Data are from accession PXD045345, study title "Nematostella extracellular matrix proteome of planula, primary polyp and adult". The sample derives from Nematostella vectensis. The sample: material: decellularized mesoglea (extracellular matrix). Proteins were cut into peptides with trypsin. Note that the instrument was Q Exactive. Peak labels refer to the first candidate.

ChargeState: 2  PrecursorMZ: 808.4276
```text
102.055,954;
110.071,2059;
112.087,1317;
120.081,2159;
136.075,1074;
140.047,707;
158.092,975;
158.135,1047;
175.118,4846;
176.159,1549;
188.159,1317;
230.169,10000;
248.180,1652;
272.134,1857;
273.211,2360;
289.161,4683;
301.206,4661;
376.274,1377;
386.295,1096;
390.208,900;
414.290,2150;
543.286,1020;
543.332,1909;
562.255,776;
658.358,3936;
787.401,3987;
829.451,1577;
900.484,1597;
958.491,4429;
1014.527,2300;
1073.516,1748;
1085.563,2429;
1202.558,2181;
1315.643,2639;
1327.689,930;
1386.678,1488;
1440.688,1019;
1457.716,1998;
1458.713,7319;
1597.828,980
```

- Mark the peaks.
  y1 +R 175.118
y2 +N 289.161
y7 829.451
y8 +E 958.491
y9 +D 1073.516
y10 +E 1202.558
y11 +I 1315.643
b1 +(+229.16)-A 301.206
b2 +I 414.290
b3 +E 543.332
b4 +D 658.358
b5 +E 787.401
b6 +L 900.484
b7 +N 1014.527
b8 +A 1085.563
b10 +LE 1327.689
y1-17 158.092
y2-17 272.134
a1 273.211
a2 386.295
immonium E 102.055
immonium R-17 112.087
tag ion 230.169

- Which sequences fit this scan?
  (+229.16)-AIEDELNALENR
Chance of being right: 0.99

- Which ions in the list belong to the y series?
  y1, y2, y7, y8, y9, y10 and y11.